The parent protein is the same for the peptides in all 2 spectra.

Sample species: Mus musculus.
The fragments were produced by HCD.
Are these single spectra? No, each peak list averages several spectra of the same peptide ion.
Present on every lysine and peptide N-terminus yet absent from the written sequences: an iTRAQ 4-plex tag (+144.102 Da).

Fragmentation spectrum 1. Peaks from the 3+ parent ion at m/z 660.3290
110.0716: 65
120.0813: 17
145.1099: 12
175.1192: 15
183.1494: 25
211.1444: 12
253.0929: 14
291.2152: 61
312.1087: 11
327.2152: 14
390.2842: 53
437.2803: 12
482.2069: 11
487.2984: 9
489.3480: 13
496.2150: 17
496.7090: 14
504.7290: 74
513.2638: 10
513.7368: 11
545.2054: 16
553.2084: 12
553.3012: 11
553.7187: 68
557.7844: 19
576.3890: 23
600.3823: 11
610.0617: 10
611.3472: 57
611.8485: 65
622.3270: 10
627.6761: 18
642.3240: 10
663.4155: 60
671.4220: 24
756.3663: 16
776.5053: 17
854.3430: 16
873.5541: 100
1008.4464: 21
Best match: S(+79.97)LEGENHDPLSSVVK
Est. probability: 99%
Marked peaks: y7 873.5541 | b8-H3PO4²⁺ 504.7290 | b8²⁺ 553.7187 | imm H 110.0716 | y1 291.2152 | y5 663.4155 | y2 390.2842 | internal PL-CO 183.1494 | y4 576.3890 | b8-H3PO4 1008.4464 | precursor-H3PO4³⁺ 627.6761 | y6 776.5053 | b6 854.3430 | b6-H3PO4 756.3663 | b8-NH3²⁺ 545.2054 | b2-H3PO4 327.2152 | internal HD 253.0929 | y3 489.3480 | y7²⁺ 437.2803 | tag ion 145.1099 | internal PL 211.1444 | b1 312.1087 | b5-H3PO4 642.3240

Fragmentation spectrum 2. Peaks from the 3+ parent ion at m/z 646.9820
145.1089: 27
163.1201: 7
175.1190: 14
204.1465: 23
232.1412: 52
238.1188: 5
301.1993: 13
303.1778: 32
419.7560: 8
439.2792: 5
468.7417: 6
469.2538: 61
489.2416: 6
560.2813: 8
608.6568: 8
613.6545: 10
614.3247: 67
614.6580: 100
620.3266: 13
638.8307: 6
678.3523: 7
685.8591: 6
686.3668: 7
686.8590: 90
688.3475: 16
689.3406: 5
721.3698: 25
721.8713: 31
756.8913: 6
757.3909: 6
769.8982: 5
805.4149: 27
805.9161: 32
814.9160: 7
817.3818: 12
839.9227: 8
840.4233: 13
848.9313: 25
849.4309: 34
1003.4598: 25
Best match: SPAS(+79.97)PKWEQAGEQR
Est. probability: 99%
Marked peaks: precursor-H3PO4³⁺ 13C 614.6580 | y10²⁺ 686.8590 | precursor-H3PO4³⁺ 614.3247 | b4-H3PO4 469.2538 | b1 232.1412 | y2 303.1778 | y13-H3PO4²⁺ 13C 805.9161 | y11-H3PO4²⁺ 13C 721.8713 | tag ion 145.1089 | y13-H3PO4²⁺ 805.4149 | y11-H3PO4²⁺ 721.3698 | y8 1003.4598 | a1 204.1465 | y1 175.1190 | a2 301.1993 | y7 817.3818 | y5 560.2813 | b6-H3PO4²⁺ 419.7560 | y12-H3PO4²⁺ 13C 757.3909 | y12-H3PO4²⁺ 756.8913 | y4 489.2416 | b6²⁺ 468.7417 | b12-H3PO4²⁺ 769.8982

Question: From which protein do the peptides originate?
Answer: Nestin (Nes, Q6P5H2).